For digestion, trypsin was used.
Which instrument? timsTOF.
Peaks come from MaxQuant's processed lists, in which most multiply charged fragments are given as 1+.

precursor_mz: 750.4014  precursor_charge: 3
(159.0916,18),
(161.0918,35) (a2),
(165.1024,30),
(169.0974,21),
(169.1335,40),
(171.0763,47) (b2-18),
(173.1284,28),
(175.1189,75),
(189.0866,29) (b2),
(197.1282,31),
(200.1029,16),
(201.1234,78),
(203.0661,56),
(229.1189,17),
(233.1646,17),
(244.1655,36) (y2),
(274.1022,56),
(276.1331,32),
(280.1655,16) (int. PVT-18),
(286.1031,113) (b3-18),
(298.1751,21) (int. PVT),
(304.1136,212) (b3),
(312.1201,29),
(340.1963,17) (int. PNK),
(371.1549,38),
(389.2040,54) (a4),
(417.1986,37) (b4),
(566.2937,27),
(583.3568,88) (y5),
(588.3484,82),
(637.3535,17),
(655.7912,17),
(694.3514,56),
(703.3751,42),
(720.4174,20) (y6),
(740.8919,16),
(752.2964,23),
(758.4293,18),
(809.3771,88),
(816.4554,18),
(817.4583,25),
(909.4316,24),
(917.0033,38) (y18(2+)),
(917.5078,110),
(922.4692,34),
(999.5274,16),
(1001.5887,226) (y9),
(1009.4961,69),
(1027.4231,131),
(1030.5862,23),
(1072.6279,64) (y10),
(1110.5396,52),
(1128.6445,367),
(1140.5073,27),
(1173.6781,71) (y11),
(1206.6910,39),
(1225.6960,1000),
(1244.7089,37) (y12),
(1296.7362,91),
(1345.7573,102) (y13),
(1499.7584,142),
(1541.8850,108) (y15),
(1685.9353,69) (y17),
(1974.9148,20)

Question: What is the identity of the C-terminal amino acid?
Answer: It is lysine (K).

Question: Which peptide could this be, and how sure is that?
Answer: TSDIFGSPVTATAPLAHPNKPK, confident

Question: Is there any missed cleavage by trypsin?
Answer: No site was missed.

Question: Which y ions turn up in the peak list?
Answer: y2, y5, y6, y9, y10, y11, y12, y13, y15, y17 and y18.

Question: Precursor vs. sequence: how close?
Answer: Since the calculated m/z is 750.4023, the error works out to -1.2 ppm.